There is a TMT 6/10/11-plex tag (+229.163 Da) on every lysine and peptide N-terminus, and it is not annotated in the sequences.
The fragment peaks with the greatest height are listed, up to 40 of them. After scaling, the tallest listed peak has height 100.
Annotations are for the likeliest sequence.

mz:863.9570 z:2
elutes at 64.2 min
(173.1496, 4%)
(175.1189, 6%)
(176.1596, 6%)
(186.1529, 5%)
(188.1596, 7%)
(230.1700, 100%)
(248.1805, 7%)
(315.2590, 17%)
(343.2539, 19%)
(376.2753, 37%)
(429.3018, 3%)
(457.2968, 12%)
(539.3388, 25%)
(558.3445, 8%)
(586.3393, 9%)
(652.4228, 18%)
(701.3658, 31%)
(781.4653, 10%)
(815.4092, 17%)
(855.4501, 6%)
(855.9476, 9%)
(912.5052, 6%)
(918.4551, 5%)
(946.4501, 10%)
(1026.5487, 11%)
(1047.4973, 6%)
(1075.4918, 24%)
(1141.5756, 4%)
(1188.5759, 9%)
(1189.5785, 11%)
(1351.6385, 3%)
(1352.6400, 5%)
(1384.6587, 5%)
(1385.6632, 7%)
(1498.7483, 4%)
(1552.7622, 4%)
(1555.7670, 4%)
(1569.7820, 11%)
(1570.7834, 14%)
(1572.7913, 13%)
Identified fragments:
mz,ion
376.28,y1
539.34,y2
652.42,y3
781.47,y4
912.51,y5
1026.55,y6
1141.58,y7
1384.66,y9
343.25,b1
457.30,b2
586.34,b3
701.37,b4
815.41,b5
946.45,b6
1075.49,b7
1188.58,b8
1351.64,b9
315.26,a1
429.30,a2
558.34,a3
918.46,a6
1047.50,a7
855.45,prec-NH3²⁺
230.17,tag ion
855.95,prec-NH3²⁺ 13C
1189.58,b8 13C
1385.66,y9 13C
Best hit: LNEDNMELYK, 99%
Elemental formula: C70[13C]8H125N15[15N]2O24S
Bonds covered: 9 of 9
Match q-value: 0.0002
Source protein: GH19849p (Dmel\CG6656, Q9VD68)
Species: Drosophila melanogaster
Stretches of unproven order: none

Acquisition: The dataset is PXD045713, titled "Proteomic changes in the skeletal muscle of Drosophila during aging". The sample was taken from Drosophila melanogaster. Recorded for this sample: run type: fraction series; strain: w1118; material: thorax (skeletal muscle), male; mixed conditions: age 1 week and 8 weeks; fraction: 11. Peptides were produced with trypsin as the protease. The measurements used Orbitrap Fusion as the mass spectrometer and HCD for fragmentation.